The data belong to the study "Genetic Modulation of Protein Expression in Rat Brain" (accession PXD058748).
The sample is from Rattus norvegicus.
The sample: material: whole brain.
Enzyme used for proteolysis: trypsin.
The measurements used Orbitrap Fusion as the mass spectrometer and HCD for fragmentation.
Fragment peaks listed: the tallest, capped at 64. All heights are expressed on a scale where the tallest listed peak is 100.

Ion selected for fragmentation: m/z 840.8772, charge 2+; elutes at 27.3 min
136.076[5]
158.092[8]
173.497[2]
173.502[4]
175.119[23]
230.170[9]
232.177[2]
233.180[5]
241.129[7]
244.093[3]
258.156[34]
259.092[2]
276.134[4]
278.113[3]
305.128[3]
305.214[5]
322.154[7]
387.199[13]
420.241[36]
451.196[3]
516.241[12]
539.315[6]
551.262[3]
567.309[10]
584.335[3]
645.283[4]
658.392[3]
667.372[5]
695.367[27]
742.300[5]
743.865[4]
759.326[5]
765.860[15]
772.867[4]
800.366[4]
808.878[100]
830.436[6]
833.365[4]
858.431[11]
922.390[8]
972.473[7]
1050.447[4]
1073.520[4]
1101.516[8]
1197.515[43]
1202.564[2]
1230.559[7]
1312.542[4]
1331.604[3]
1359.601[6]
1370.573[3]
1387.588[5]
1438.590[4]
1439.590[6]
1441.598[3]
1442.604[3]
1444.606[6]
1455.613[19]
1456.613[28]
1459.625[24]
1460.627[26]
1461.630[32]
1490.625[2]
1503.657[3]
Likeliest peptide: (+304.21)-DFQYNEEEM(+15.99)R
Estimated confidence: 99%
Also possible: nothing close
Modified residues: a TMTpro tag on the N-terminus and oxidation on M9 | Calculated mass: 1679.7422 Da | Precursor mass error: -1.4 ppm | Backbone bonds with an ion: 9 of 9 | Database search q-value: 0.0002 | Order not fixed by the main ion series: none
Assigned peaks: {"175.119": "y1", "322.154": "y2", "451.196": "y3", "420.241": "b1", "567.309": "b2", "695.367": "b3", "858.431": "b4", "972.473": "b5", "1101.516": "b6", "1230.559": "b7", "1359.601": "b8", "158.092": "y1-NH3", "258.156": "y2-CH4SO", "305.128": "y2-NH3", "387.199": "y3-CH4SO", "516.241": "y4-CH4SO", "645.283": "y5-CH4SO", "759.326": "y6-CH4SO", "922.390": "y7-CH4SO", "1050.447": "y8-CH4SO", "1197.515": "y9-CH4SO", "539.315": "a2", "667.372": "a3", "830.436": "a4", "1073.520": "a6", "1202.564": "a7", "1331.604": "a8", "808.878": "p-CH4SO^2", "136.076": "immonium Y", "305.214": "tag ion"}